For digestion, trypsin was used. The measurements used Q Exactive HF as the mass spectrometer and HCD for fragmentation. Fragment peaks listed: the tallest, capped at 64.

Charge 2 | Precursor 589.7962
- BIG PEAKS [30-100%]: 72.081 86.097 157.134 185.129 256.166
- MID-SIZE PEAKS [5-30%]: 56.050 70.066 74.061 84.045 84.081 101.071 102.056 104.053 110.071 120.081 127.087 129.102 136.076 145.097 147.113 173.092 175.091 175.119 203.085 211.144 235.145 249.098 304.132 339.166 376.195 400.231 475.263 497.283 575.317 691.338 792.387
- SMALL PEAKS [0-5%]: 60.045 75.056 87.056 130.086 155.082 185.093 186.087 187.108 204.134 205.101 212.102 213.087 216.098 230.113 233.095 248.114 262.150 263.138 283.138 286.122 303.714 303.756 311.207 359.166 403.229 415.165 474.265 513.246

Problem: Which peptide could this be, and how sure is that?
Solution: ALAMTTDVNSR
Conf.: firm, 99%

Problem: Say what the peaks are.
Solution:
mz,ion
175.12,y1
262.15,y2
376.20,y3
475.26,y4
691.34,y6
792.39,y7
185.13,b2
256.17,b3
359.17,y3-17
157.13,a2
175.09,internal AM-28
203.09,internal AM
205.10,internal MT-28
233.10,internal MT
286.12,internal AMT-18
304.13,internal AMT
60.05,imm S
72.08,imm V
74.06,imm T
86.10,imm L/I
87.06,imm N
104.05,imm M

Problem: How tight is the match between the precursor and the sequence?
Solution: Error in ppm: +1.5 (calculated m/z 589.7953).